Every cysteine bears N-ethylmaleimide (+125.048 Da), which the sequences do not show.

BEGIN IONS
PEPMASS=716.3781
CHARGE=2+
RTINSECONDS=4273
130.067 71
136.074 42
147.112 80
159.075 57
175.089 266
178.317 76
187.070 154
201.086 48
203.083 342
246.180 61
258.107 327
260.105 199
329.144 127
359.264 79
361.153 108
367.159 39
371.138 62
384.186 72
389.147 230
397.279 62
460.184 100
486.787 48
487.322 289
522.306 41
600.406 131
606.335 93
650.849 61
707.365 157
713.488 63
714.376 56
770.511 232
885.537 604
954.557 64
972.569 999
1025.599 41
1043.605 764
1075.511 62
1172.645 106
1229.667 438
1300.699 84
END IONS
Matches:
1) MAGEASN[Deamidated]GLIGALVK (prob. 99%)
Modified residues: deamidation on N7 | Explained intensity: 93% | Bonds covered: 13 of 14 | Order taken from the database: G11-A12
Fragment annotation:
147.112  y1+
159.075  int(AS)
175.089  a2+
187.070  int(GE)
201.086  int(EA)
203.083  b2+
246.180  y2+
258.107  int(AGE)
260.105  b3+
329.144  int(AGEA)
359.264  y3+
361.153  a4+
371.138  b4-H2O+
389.147  b4+
460.184  b5+
486.787  y10++
487.322  y5+
522.306  y11++
600.406  y6+
606.335  y13-H2O++
650.849  y14++
707.365  parent-H2O++
713.488  y7+
770.511  y8+
885.537  y9+
954.557  y10-H2O+
972.569  y10+
1025.599  y11-H2O+
1043.605  y11+
1172.645  y12+
1229.667  y13+
1300.699  y14+

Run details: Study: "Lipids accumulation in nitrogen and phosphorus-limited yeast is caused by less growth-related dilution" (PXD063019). The study covers Yarrowia lipolytica and Rhodotorula toruloides. The sample: strain: IFO0880; material: cells; method: label-free data-dependent acquisition, Orbitrap Fusion Lumos. Proteins were subjected to digestion with trypsin. Fragmentation method: HCD.